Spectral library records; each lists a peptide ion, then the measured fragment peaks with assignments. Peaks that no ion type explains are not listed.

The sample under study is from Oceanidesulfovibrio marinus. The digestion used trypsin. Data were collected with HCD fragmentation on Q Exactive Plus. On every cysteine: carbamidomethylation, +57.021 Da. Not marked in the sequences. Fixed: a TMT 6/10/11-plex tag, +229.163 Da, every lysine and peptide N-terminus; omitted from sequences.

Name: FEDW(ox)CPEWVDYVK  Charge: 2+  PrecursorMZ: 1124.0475
136.0755|26 [immonium Y]
159.0916|39 [immonium W]
230.1699|356 [cleaved tag]
349.2423|56 [a1]
376.2750|456 [y1]
377.2379|118 [b1]
475.3435|151 [y2]
478.2858|34 [a2]
506.2806|131 [b2]
621.3076|999 [b3]
627.2767|31 [internal-PEWVD]
638.4069|464 [y3]
753.4339|155 [y4]
823.3829|105 [b4]
852.5005|83 [y5]
955.4149|76 [a5]
983.4133|168 [b5]
1038.5809|78 [y6]
1115.0371|118 [prec-H2O^2]
1209.5083|91 [b7]
1264.6786|182 [y8]
1395.5894|44 [b8]
1424.7084|36 [y9]
1494.6543|47 [b9]
1608.7689|120 [y10-H2O]
1626.7800|80 [y10]
1772.7478|22 [b11]
1871.8199|42 [b12]
P(correct): 90%

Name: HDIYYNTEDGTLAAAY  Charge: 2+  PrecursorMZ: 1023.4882
136.0754|51 [immonium Y]
143.0813|76 [internal-AA]
182.0809|126 [y1]
185.1282|55 [internal-LA]
214.1183|62 [internal-AAA]
253.1178|133 [y2]
256.1649|62 [internal-LAA]
367.2286|59 [b1]
482.2549|155 [b2]
595.3394|246 [b3]
624.2974|139 [b8-H2O^2]
633.3026|193 [b8^2]
682.3057|73 [b9-NH3^2]
690.8163|312 [b9^2]
710.3226|52 [b10-H2O^2]
710.8180|67 [b10-NH3^2]
719.3270|236 [b10^2]
758.4026|280 [b4]
760.8456|999 [b11-H2O^2]
769.8506|275 [b11^2]
817.3878|135 [b12-H2O^2]
817.8885|150 [b12-H2O^2 iso1]
826.3929|66 [b12^2]
861.9117|65 [b13^2]
921.4653|244 [b5]
1035.5092|201 [b6]
1136.5554|74 [b7]
1265.6012|73 [b8]
1380.6257|64 [b9]
P(correct): 99%

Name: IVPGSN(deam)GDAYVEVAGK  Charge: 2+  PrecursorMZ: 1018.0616
230.1699|220 [cleaved tag]
315.2587|133 [a1]
343.2535|534 [b1]
376.2750|62 [y1]
414.3268|86 [a2]
433.2965|145 [y2]
442.3219|999 [b2]
504.3335|137 [y3]
596.3959|23 [b4]
603.4016|92 [y4]
683.4272|41 [b5]
732.4443|71 [y5]
797.4007|119 [y14^2]
798.4577|223 [b6]
831.5147|40 [y6]
846.9376|37 [y15^2]
970.5043|62 [b8]
994.5759|29 [y7]
1009.0558|49 [prec-H2O^2]
1065.6139|100 [y8]
1204.6097|20 [b10]
1237.6619|209 [y10]
1352.6892|40 [y11]
1432.7128|25 [b12]
1496.7463|22 [y13]
1531.7891|19 [b13]
1593.7958|305 [y14]
1692.8652|39 [y15]
P(correct): 99%